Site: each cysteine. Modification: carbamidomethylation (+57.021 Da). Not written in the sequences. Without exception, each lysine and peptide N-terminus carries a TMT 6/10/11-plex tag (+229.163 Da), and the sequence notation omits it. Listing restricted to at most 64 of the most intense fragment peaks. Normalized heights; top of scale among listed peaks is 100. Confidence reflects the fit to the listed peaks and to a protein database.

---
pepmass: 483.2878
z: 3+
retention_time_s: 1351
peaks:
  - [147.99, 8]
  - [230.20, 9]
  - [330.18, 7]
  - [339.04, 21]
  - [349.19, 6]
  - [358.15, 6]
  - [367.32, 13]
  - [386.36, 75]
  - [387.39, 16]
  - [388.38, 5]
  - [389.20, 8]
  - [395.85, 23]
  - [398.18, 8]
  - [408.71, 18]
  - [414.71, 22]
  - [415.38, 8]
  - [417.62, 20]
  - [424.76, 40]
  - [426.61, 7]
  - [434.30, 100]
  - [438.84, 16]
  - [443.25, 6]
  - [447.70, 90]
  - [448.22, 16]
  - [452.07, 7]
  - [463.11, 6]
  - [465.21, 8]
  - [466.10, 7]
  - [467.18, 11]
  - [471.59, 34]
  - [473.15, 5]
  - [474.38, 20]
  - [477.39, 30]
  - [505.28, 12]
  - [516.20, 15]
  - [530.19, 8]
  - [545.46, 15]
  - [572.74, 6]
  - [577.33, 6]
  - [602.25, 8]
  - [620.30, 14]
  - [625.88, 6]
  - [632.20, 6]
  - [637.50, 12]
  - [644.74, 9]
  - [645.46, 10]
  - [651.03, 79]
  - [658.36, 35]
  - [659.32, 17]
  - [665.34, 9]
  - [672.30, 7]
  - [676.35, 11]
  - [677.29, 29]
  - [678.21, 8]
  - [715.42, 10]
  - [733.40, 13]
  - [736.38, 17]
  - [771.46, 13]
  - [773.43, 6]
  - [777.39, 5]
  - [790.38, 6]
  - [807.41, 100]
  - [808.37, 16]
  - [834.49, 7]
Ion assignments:
147.99  y(1) +E
505.28  y(2) +K
620.30  y(3) +D
677.29  y(4) +G
339.04  y(4)(2+)
790.38  y(5) +L
395.85  y(5)(2+)
658.36  b(4)
771.46  b(5) +L
386.36  b(5)(2+)
414.71  b(6)(2+) +G
651.03  b(8)(2+) +DK
602.25  y(3)-18
773.43  y(5)-17
545.46  y(8)(2+) or b(3)
477.39  precursor-18(3+)
659.32  b(4) M+1
678.21  y(4) M+1
Interpretation: ESVLLGDKE (almost certain)
PTMs: only the fixed ones
Chemical formula: C58[13C]8H112N12[15N]2O21
Theoretical neutral mass: 1446.8336 Da
Matched intensity: 36%
Cleavages seen: 5 of 8
From protein: Purine nucleoside phosphorylase DeoD-type (deoD, P0ABP9)
Residues: 231-239
Species: Escherichia coli
Observed mass: 1446.842 Da

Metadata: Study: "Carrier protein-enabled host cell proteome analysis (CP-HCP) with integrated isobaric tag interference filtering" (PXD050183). Taxon: Escherichia coli. Conditions of this sample: strain: DH5-alpha; material: cell lysate digest; medium: LB broth. Peptides were produced with trypsin as the protease. Instrument: Orbitrap Fusion (fragmentation by CID). Fragment tolerance: 0.5 m/z.